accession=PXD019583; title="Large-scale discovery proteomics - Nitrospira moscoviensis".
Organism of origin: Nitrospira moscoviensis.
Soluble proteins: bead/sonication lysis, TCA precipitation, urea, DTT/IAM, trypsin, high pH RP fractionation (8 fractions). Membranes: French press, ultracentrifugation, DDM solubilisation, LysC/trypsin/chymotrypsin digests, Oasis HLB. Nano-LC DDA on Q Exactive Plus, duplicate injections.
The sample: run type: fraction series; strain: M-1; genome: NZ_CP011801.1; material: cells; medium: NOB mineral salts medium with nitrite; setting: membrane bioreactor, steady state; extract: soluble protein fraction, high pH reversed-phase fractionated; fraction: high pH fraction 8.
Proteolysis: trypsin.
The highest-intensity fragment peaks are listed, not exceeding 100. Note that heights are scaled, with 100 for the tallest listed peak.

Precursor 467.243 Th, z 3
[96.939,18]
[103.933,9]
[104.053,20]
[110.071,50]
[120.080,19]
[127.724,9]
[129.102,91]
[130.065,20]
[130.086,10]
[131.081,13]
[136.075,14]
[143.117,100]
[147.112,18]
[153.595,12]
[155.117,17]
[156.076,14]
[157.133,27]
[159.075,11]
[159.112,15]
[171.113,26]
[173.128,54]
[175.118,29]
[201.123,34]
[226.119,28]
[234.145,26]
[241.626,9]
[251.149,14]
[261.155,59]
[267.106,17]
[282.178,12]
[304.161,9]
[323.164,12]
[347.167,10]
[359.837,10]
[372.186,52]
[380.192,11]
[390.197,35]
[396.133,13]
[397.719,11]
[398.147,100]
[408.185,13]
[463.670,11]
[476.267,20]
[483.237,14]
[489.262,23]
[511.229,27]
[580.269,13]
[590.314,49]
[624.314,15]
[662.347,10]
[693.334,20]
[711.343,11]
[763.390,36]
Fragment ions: y1 +K (147.112); y2 +N (261.155); y2++ (131.081); y3 +E (390.197); y4 +V (489.262); y5 +T (590.314); b3 +MEH (398.147); b4 +I (511.229); b5 +I (624.314); b6 +S (711.343); y1-H2O (129.102); y1-NH3 (130.086); y3-H2O (372.186); y7-NH3++ (380.192); b6-H2O (693.334); b6-H2O++ (347.167); a4 (483.237); immonium M (104.053); immonium H (110.071)
Hits: {"MEHIISVTVENK": "very high"}
PTMs: none | Molecular formula: C60H102N16O20S | Protein match: Acetolactate synthase small subunit (ilvH, A0A0K2G8V2) | Location: 1-12 | Protein's organism: Nitrospira moscoviensis | Measured neutral mass: 1398.707 Da | Order taken from the database: M1-H3